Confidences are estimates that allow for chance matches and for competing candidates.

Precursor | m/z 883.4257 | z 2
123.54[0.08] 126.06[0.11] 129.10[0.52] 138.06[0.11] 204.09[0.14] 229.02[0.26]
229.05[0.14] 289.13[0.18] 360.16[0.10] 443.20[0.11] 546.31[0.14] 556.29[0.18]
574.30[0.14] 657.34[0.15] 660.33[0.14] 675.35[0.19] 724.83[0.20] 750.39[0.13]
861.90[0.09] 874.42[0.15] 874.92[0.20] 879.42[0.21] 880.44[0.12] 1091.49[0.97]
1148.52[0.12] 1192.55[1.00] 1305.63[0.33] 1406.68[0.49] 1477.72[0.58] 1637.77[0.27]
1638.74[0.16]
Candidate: KC(cam)ATITPDEARVEEF (prob. 99%)
Chemical formula: C75H120N20O27S
Mass error: +0.9 ppm
Explained intensity: 72%
Backbone bonds with an ion: 8 of 14
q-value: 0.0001
Protein match: Isocitrate dehydrogenase [NADP], mitochondrial (IDH2, P48735)
Species: Homo sapiens
Neutral mass: 1764.837 Da
Order not shown by the fragments: P7-D8, A10-F15
Ions assigned:
b2: 289.13
b3: 360.16
b4-H2O: 443.20
a5: 546.31
b5-H2O: 556.29
b5: 574.30
b6-H2O: 657.34
b6: 675.35
y6: 750.39
p-H2O 2+: 874.42
p-NH3 2+: 874.92
y7: 879.42
y9: 1091.49
y10: 1192.55
y11: 1305.63
y12: 1406.68
y13: 1477.72
y14: 1637.77

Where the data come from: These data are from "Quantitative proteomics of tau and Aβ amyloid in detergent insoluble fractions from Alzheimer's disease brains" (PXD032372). Species of origin: Homo sapiens. Experimental condition: material: frontal cortex; clinical group: Alzheimer's disease. The digestion used Lys-N. MS/MS on Orbitrap Eclipse, fragmentation by HCD.